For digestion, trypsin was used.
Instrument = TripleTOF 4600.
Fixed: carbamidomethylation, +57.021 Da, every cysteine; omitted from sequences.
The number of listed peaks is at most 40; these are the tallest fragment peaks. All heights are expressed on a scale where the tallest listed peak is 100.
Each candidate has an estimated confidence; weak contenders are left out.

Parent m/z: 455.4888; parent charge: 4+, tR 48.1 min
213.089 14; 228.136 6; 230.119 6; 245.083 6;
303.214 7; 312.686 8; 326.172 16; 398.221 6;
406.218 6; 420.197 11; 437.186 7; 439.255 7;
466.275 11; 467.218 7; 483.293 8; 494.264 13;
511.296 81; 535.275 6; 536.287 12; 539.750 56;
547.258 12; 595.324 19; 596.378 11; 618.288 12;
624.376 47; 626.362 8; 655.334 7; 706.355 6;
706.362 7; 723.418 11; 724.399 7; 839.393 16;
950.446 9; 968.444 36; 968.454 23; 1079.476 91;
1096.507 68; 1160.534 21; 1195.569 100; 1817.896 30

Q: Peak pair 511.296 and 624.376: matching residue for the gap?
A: A residue mass of 113.084, that of leucine or isoleucine (L/I), matches the observed gap of 113.080.

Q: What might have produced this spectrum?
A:
1. GKPDIIVQEDEEYKR [near certain, 99%]

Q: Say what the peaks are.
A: 303.214 is y2 +KR | 466.275 is y3 +Y | 595.324 is y4 +E | 839.393 is y6 +DE | 420.197 is y6^2+ | 968.444 is y7 +E | 1096.507 is y8 +Q | 1195.569 is y9 +V | 511.296 is b5 | 624.376 is b6 +I | 312.686 is b6^2+ | 706.355 is y5-18 | 950.446 is y7-18 | 1079.476 is y8-17 | 539.750 is y8-18^2+ | 494.264 is b5-17 | 483.293 is a5 | 596.378 is a6 | 213.089 is PD internal | 228.136 is VQ internal | 326.172 is PDI internal | 439.255 is PDII internal

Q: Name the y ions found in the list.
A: y2, y3, y4, y6, y7, y8 and y9.

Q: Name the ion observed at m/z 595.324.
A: The identity of the m/z 595.324 peak is y4: the last 4 residues (EYKR), charge 1+.